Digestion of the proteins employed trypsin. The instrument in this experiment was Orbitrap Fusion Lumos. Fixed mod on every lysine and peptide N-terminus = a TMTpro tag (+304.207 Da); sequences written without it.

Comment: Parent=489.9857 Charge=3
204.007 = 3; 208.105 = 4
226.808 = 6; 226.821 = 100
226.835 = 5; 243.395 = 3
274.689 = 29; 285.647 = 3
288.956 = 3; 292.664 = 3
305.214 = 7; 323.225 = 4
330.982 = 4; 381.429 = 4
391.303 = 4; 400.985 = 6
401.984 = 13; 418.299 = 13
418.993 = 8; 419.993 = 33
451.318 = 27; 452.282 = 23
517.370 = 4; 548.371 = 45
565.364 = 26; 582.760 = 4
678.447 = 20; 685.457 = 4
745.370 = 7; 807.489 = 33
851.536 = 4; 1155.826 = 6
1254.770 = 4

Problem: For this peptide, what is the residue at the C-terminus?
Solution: Residue: lysine (K).

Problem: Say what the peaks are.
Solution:
y1 +K	451.318
y2 +P	548.371
y2^2	274.689
b1 +F	452.282
b2 +L	565.364
b3 +L	678.447
b4 +E	807.489
cleaved tag	305.214

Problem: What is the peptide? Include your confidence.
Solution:
#1 FLLELPK (90%)
#2 FLLEIPK (5%)
These differ only by I and L, which have the same mass.

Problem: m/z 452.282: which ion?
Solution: At m/z 452.282 the ion is b1, which denotes the first residue (F), charge 1+.

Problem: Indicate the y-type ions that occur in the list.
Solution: y1 and y2.

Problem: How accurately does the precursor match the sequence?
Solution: The mass error is -0.3 ppm, as the calculated m/z is 489.9859.

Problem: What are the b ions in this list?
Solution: b1, b2, b3 and b4.